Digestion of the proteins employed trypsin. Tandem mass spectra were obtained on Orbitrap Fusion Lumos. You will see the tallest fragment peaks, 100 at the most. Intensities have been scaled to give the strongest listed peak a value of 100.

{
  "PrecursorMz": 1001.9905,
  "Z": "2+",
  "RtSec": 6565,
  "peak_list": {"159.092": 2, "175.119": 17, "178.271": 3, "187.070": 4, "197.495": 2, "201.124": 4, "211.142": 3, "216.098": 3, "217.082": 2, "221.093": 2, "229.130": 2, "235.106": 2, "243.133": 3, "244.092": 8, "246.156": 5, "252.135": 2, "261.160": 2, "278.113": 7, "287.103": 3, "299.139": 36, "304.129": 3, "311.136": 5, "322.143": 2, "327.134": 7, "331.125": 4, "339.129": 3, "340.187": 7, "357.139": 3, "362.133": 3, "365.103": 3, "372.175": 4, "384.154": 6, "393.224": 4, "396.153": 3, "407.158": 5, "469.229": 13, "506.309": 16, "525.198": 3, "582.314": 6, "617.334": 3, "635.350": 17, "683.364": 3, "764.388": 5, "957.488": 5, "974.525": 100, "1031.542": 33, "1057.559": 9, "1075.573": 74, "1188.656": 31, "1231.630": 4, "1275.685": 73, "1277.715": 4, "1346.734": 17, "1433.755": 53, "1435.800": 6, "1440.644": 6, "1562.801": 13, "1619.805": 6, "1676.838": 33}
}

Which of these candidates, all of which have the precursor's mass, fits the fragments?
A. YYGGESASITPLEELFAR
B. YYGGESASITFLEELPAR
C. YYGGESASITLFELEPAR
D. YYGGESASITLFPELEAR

A, which is YYGGESASITPLEELFAR. Count the b and y ions that match: 17 for A, 13 for B, 13 for C and 14 for D.

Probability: 99%
Peaks accounted for: 175.119 is y1 | 187.070 is internal GE | 201.124 is internal SI | 211.142 is internal PL | 217.082 is internal ES | 221.093 is internal YG | 229.130 is y2-NH3 | 243.133 is internal LE | 244.092 is internal GGE | 246.156 is y2 | 261.160 is internal LF | 278.113 is internal YGG | 299.139 is a2 | 327.134 is b2 | 331.125 is internal GGES | 340.187 is internal PLE | 372.175 is internal LEE | 384.154 is b3 | 393.224 is y3 | 407.158 is internal YGGE | 469.229 is internal PLEE | 506.309 is y4 | 582.314 is internal PLEEL | 617.334 is y5-H2O | 635.350 is y5 | 764.388 is y6 | 957.488 is y8-NH3 | 974.525 is y8 | 1057.559 is y9-H2O | 1075.573 is y9 | 1188.656 is y10 | 1275.685 is y11 | 1346.734 is y12 | 1433.755 is y13 | 1562.801 is y14 | 1619.805 is y15 | 1676.838 is y16